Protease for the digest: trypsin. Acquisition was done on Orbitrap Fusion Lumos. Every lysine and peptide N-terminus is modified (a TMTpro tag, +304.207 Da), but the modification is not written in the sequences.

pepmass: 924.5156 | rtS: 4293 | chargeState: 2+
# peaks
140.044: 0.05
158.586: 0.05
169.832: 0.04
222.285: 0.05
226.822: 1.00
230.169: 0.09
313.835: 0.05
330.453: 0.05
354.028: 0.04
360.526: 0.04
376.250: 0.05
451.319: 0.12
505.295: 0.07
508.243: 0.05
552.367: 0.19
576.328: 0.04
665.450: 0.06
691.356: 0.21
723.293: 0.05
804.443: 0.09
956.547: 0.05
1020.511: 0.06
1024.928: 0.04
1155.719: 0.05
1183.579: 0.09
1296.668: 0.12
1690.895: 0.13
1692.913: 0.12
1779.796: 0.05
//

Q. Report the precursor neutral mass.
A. A neutral mass of 1847.017 Da follows from (m/z − 1.00728) × 2.

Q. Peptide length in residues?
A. Its length is 11 residues.

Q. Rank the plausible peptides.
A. AEADISEYITK
Confidence: confident

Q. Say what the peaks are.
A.
| m/z | ion |
|---|---|
| 691.356 | b4 |
| 552.367 | y2 |
| 451.319 | y1 |
| 1296.668 | b9 |
| 1183.579 | b8 |
| 804.443 | b5 |
| 505.295 | b2 |
| 665.450 | y3 |
| 1020.511 | b7 |
| 376.250 | b1 |
| 576.328 | b3 |

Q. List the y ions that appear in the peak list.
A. y1, y2 and y3.